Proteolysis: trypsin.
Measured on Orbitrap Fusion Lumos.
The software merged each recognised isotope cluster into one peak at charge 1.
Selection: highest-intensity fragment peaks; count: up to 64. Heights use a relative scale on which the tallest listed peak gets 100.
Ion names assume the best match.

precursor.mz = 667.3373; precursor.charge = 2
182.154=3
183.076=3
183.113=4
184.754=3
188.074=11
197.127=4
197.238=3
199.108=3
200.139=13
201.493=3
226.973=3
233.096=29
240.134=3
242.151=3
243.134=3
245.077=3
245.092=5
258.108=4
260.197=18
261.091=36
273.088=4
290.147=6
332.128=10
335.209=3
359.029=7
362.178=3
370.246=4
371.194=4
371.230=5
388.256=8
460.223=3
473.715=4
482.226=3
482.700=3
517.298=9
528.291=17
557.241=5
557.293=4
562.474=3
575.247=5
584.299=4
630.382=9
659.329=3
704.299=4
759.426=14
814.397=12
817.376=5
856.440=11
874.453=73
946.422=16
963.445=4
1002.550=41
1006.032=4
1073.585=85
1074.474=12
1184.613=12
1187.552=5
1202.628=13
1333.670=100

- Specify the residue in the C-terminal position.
  That is lysine (K).

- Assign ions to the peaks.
  260.20 = y(2) +IK; 388.26 = y(3) +Q; 517.30 = y(4) +E; 630.38 = y(5) +L; 759.43 = y(6) +E; 874.45 = y(7) +D; 1002.55 = y(8) +K; 1073.59 = y(9) +A; 1202.63 = y(10) +E; 261.09 = b(2) +ME; 332.13 = b(3) +A; 460.22 = b(4) +K; 575.25 = b(5) +D; 704.30 = b(6) +E; 817.38 = b(7) +L; 946.42 = b(8) +E; 473.72 = b(8)++; 1074.47 = b(9) +Q; 1187.55 = b(10) +I; 370.25 = y(3)-H2O; 371.23 = y(3)-NH3; 856.44 = y(7)-H2O; 528.29 = y(9)-H2O++; 1184.61 = y(10)-H2O; 557.24 = b(5)-H2O; 233.10 = a(2); 1333.67 = precursor; 200.14 = AK internal; 242.15 = QI internal; 243.13 = EL internal; 245.08 = DE internal; 258.11 = EQ internal; 371.19 = LEQ internal

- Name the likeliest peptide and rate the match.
  MEAKDELEQIK - 0.99

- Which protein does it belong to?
  Ribosomal RNA-processing protein 14 (RRP14, P36080), residues 311 to 321.

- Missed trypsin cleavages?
  Number missed: 1, directly after K4.

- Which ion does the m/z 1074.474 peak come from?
  The peak at m/z 1074.474 is b(9): the first 9 residues (MEAKDELEQ), charge 1+.

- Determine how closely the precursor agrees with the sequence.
  The mass error is +0.4 ppm, as the calculated m/z is 667.3370.